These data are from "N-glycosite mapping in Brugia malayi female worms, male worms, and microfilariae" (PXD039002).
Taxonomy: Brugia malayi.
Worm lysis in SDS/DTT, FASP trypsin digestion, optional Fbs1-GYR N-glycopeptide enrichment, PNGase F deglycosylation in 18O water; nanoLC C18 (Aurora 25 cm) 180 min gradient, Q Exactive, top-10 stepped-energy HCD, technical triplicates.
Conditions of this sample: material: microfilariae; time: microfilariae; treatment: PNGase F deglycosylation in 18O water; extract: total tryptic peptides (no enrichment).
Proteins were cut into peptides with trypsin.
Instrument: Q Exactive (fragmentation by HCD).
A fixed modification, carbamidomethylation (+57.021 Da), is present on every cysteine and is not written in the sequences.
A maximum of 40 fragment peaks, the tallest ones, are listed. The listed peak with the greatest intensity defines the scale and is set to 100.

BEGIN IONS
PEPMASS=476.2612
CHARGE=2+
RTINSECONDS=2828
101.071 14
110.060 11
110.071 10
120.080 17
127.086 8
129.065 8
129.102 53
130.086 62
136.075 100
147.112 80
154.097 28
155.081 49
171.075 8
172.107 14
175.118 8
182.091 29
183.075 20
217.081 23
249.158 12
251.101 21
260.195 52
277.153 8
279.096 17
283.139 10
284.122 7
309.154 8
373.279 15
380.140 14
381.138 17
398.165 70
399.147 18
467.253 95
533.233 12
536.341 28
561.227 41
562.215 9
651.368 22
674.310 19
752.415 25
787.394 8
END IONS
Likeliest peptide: QATDYILK
Est. probability: 99%
Calculated mass: 950.5073 Da
Precursor mass error: +0.6 ppm
From protein: Adenylosuccinate lyase (bma-adsl-1, A0A0I9N4H5)
Location: 126-133
Taxon: Brugia malayi
Precursor neutral mass: 950.508 Da
Order not fixed by the main ion series: Q1-A2
Interpreted peaks: a1+ (101.071); y1-H2O+ (129.102); y1-NH3+ (130.086); immonium Y (136.075); y1+ (147.112); a2+ (172.107); b2-H2O+ (182.091); b2-NH3+ (183.075); TD internal (217.081); YI-CO internal (249.158); DY-CO internal (251.101); y2+ (260.195); YI internal (277.153); DY internal (279.096); b3-H2O+ (283.139); b3-NH3+ (284.122); y3+ (373.279); TDY internal (380.140); b4-H2O+ (398.165); b4-NH3+ (399.147); prec-H2O++ (467.253); y4+ (536.341); b5-H2O+ (561.227); b5-NH3+ (562.215); y5+ (651.368); b6-H2O+ (674.310); y6+ (752.415); b7-H2O+ (787.394)